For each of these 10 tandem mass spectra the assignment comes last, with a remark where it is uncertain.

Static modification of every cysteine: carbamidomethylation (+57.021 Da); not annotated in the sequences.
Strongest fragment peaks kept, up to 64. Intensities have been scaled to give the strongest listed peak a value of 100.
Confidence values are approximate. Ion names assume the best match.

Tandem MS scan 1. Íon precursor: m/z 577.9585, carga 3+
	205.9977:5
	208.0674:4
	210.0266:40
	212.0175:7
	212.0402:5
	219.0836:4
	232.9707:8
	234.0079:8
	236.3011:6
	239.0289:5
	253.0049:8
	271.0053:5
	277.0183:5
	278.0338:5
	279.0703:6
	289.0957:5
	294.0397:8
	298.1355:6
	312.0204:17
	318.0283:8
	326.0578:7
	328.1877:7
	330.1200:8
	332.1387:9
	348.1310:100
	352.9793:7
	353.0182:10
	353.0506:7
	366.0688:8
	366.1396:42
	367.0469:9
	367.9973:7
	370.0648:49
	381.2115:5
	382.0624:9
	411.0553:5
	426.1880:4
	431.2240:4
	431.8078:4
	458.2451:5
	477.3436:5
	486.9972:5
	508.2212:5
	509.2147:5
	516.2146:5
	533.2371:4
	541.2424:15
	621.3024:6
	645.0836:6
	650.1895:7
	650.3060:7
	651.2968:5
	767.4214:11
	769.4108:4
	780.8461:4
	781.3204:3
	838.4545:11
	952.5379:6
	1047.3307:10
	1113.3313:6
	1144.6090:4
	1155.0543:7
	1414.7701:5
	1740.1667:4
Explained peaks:
381.2115 y3
508.2212 b4
541.2424 y4
650.3060 b6
767.4214 y6
838.4545 y7
Peptide call: LCSFAAMIALICYAK
Probability: 90%
Alternatives: none found
Share of listed intensity explained: 9%
Neutral mass: 1730.854 Da

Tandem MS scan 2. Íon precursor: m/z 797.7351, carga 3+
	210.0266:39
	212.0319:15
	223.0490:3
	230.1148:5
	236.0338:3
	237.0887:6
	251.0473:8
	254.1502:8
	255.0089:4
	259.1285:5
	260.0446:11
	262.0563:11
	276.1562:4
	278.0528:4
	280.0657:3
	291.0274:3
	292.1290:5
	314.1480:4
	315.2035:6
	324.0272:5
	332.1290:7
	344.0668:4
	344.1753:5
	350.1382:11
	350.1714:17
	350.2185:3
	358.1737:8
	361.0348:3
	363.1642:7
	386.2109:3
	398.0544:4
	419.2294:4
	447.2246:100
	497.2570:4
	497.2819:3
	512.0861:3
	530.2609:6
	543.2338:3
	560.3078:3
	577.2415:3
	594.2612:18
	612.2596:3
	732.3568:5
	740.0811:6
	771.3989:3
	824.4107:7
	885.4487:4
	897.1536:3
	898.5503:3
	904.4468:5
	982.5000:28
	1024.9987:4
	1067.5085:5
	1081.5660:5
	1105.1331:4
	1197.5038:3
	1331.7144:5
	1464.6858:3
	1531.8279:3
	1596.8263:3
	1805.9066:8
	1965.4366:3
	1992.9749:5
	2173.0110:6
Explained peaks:
254.1502 b3-18
259.1285 y2-17
276.1562 y2
386.2109 y7(2+)
560.3078 y5
771.3989 y7
885.4487 y9
982.5000 y10
1024.9987 y20(2+)
1081.5660 y11
1331.7144 y13
1531.8279 y15
1805.9066 y18
Peptide call: LTGAGWGGCTVHLVPGGPNGNIEK
Probability: 90%
Alternatives: none found
Share of listed intensity explained: 17%
Neutral mass: 2390.183 Da

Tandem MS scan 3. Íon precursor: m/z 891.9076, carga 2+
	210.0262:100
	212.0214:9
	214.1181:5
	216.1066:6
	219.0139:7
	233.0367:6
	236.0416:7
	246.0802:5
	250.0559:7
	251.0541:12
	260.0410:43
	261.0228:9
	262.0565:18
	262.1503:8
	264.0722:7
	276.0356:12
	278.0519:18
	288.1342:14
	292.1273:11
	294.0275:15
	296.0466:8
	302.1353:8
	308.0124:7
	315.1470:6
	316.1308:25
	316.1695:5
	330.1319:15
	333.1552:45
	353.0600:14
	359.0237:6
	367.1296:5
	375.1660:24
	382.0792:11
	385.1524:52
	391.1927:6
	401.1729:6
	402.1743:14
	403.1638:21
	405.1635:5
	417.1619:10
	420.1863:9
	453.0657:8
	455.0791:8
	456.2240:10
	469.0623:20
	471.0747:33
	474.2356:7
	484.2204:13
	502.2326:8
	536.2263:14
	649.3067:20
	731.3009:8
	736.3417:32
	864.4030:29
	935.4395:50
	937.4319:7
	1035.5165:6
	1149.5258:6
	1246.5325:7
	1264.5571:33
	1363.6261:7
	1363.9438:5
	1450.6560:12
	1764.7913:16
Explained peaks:
262.1503 y2
292.1273 internal GFS
302.1353 internal SVD
315.1470 b3-18
316.1308 b3-17
330.1319 internal VDD
333.1552 b3
402.1743 b4-18
403.1638 b4-17
417.1619 internal SVDD
420.1863 b4
502.2326 b5-17
536.2263 y4
649.3067 y5
731.3009 b7-18
736.3417 y6
864.4030 y7
935.4395 y8
1149.5258 y10
1246.5325 y11-18
1264.5571 y11
1363.6261 y12
1450.6560 y13
Peptide call: QGFSVDDVAQSLNCSR
Probability: 99%
Alternatives: none found
Share of listed intensity explained: 41%
Neutral mass: 1781.801 Da

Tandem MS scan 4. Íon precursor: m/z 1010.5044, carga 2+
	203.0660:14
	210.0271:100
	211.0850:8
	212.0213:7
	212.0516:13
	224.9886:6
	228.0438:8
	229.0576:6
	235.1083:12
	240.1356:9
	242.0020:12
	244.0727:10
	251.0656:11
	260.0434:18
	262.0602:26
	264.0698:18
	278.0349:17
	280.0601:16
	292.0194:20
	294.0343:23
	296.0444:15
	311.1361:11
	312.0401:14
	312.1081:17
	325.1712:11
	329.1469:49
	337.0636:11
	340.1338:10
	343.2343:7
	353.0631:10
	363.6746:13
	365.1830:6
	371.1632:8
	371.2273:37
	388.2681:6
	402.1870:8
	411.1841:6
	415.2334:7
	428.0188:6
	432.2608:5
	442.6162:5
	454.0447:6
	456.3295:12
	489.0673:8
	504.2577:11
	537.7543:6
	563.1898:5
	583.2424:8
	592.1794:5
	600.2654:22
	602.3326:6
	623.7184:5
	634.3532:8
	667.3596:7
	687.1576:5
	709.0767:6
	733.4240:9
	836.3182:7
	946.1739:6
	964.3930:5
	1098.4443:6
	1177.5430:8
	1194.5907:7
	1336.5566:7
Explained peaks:
311.1361 b3-18
329.1469 b3
411.1841 b4-17
415.2334 y4-17
432.2608 y4
583.2424 b6-17
600.2654 b6
634.3532 y6
733.4240 y7
1177.5430 y11-17
1194.5907 y11
Peptide call: QAEVGDILNMTDVTTLGSR
Probability: 90%
Alternatives: none found
Share of listed intensity explained: 18%
Neutral mass: 2018.994 Da

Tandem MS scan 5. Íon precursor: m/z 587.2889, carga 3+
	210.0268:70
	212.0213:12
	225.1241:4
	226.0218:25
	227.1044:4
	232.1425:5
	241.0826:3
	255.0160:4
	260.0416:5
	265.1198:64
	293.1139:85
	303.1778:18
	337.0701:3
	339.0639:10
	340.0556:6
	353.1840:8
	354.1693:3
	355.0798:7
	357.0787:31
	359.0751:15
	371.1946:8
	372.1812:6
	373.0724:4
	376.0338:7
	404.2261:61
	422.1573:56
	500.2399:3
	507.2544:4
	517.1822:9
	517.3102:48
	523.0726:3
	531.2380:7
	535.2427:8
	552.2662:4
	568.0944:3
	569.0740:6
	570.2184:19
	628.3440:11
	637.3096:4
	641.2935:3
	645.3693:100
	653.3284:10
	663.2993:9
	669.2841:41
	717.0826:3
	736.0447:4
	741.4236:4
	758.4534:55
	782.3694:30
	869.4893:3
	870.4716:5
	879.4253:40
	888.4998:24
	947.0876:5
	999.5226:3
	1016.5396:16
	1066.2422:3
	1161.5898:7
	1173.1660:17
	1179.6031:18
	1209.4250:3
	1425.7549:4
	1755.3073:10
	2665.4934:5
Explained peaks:
570.2184 b5
641.2935 a6
653.3284 y6
669.2841 b6
782.3694 b7
879.4253 y8
Peptide call: SHSEEVIVPEFNSSAK
Probability: 90%
Alternatives: none found
Share of listed intensity explained: 13%
Neutral mass: 1758.845 Da

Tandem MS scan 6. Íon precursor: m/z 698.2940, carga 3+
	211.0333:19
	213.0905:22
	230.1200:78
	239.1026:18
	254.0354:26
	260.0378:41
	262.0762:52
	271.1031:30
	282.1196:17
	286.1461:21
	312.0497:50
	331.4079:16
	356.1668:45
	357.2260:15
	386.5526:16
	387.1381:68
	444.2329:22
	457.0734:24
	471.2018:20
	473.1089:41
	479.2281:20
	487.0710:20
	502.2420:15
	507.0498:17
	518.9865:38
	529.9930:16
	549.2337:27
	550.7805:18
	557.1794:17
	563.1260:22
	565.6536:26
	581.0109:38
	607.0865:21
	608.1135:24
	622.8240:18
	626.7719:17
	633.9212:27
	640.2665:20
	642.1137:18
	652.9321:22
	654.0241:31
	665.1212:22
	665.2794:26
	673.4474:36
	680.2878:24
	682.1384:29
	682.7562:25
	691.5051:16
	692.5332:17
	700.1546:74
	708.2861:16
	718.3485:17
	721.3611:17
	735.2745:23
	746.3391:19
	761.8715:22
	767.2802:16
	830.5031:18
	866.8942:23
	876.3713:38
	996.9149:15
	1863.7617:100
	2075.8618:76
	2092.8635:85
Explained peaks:
213.0905 b2-17
286.1461 y2-18
718.3485 y6
1863.7617 y16
2092.8635 precursor
Peptide call: TQNGSDEDRNEEEDGLER
Probability: 60%
Alternatives: none found
Neutral mass: 2091.860 Da

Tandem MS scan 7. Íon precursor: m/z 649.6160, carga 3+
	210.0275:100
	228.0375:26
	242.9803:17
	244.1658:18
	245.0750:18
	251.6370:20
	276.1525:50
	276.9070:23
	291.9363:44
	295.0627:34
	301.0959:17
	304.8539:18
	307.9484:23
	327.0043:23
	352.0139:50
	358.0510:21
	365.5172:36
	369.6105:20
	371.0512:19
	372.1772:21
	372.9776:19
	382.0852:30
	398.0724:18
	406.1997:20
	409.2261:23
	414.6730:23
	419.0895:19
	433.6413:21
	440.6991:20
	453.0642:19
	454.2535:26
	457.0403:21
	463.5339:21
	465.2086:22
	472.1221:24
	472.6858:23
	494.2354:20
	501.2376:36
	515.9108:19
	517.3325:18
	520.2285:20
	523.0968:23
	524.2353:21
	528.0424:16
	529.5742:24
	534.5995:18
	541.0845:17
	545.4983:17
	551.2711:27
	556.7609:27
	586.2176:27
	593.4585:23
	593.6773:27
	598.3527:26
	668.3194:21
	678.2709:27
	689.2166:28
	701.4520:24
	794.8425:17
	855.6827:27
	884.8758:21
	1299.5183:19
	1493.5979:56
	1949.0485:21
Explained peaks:
244.1658 y2
276.1525 b5(2+)
414.6730 y6(2+)
494.2354 b10-17(2+)
668.3194 y5
1299.5183 y11
1493.5979 y13
Peptide call: NKPNPPPGSDDCYCTPK
Probability: 90%
Alternatives: none found
Share of listed intensity explained: 13%
Neutral mass: 1945.826 Da

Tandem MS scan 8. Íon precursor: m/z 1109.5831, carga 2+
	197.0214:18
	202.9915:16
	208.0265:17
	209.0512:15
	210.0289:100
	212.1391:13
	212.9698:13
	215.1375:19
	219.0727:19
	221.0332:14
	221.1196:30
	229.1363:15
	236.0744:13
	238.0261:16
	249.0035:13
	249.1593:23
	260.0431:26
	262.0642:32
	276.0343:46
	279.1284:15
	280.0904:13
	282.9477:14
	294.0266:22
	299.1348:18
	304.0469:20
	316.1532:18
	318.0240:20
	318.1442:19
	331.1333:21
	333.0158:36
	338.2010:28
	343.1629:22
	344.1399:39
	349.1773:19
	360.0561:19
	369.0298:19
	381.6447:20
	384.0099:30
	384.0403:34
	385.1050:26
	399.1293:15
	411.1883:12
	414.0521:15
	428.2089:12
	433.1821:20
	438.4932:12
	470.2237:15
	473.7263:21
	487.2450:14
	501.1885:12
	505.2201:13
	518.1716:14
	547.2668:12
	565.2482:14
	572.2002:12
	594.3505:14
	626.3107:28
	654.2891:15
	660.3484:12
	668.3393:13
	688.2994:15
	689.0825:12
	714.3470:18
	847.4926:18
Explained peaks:
316.1532 b3
847.4926 y7
Peptide call: LSDQASLGDLNVASPLLTFEK
Probability: 60%
Alternatives: none found
Neutral mass: 2217.152 Da

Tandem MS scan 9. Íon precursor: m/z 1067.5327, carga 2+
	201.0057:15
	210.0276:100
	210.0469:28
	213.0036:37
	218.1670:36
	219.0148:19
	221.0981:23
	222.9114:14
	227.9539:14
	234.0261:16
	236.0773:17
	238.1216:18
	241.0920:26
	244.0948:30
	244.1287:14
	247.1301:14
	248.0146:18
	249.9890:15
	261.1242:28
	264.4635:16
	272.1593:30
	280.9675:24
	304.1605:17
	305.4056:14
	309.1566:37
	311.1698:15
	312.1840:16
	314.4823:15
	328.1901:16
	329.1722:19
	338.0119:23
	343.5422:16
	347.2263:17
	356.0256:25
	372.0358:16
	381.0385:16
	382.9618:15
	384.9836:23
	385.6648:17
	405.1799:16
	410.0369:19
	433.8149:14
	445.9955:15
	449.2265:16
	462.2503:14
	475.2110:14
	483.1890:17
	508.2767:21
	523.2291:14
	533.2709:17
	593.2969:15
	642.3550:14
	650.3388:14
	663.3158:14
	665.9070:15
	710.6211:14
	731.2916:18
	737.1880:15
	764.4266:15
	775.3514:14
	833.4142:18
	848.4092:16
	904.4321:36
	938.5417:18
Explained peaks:
304.1605 y2
663.3158 y5
833.4142 y7
Peptide call: LGITGTYLGDYFGILMDER
Probability: 60%
Alternatives: none found
Neutral mass: 2133.051 Da

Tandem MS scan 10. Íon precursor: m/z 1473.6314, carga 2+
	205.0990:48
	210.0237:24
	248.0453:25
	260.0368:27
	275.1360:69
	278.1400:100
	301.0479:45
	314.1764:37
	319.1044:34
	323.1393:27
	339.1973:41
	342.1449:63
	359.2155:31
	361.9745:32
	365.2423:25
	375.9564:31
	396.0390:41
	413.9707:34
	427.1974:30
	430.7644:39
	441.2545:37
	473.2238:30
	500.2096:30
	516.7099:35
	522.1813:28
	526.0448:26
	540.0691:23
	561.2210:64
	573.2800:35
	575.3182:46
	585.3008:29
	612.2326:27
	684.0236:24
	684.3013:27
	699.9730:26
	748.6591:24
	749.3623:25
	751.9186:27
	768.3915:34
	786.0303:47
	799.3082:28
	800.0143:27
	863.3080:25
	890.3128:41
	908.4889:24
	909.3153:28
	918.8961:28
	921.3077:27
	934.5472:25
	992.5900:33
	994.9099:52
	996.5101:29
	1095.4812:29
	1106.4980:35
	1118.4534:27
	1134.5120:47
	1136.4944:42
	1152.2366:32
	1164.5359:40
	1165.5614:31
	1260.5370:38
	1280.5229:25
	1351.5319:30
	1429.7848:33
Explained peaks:
573.2800 y5-17
1134.5120 b10
1164.5359 y10
Peptide call: AYNDHLFSVSESDETSPM[Oxidation]NSELNDTK
Probability: 60%
Alternatives: none found
Neutral mass: 2945.248 Da

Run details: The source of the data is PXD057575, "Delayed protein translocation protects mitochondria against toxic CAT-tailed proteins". Origin (species): Saccharomyces cerevisiae. The study screens yeast for factors in mitochondrial ribosome-associated quality control and asks how Pth2, an outer mitochondrial membrane peptidyl-tRNA hydrolase, affects aggregation of CAT-tailed mitochondrial proteins. GFP-Trap magnetic bead immunoprecipitation of NS-mtGFP from yeast lysates, two-step on-bead trypsin digest, C18 stage tips; nano-LC (Acclaim PepMap C18, 50 cm, 360 min gradient) on Impact II Q-TOF, data-dependent MS/MS. The protease here was trypsin. The instrument was impact II. These are deconvoluted peaks, so an ion of higher charge, the precursor included, can appear at its 1+ m/z.